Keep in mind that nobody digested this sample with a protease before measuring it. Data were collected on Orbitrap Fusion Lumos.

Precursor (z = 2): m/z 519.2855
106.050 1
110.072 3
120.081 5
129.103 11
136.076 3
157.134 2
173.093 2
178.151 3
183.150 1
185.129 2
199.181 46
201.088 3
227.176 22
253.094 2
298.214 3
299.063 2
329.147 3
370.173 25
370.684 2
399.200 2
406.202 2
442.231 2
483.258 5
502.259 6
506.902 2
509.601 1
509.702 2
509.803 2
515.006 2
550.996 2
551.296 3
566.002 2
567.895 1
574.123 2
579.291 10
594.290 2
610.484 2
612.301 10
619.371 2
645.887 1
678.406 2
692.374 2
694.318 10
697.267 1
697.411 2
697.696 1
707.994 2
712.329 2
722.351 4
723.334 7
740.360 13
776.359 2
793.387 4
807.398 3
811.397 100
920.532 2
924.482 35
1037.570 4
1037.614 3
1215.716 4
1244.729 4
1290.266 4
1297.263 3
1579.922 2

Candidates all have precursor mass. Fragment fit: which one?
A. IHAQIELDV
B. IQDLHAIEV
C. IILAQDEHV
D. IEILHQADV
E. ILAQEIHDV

Answer: E, ILAQEIHDV. Number of matched b and y ions: 2 for A, 1 for B, 4 for C, 1 for D and 10 for E.

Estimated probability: 99%
Interpreted peaks:
* 370.173 = y3
* 483.258 = y4
* 612.301 = y5
* 740.360 = y6
* 370.684 = y6++
* 811.397 = y7
* 406.202 = y7++
* 924.482 = y8
* 227.176 = b2
* 298.214 = b3
* 594.290 = y5-H2O
* 722.351 = y6-H2O
* 723.334 = y6-NH3
* 793.387 = y7-H2O
* 199.181 = a2
* 1037.570 = prec
* 157.134 = LA-CO internal
* 185.129 = LA internal
* 253.094 = HD internal
* 329.147 = AQE internal
* 442.231 = LAQE internal
* 110.072 = imm H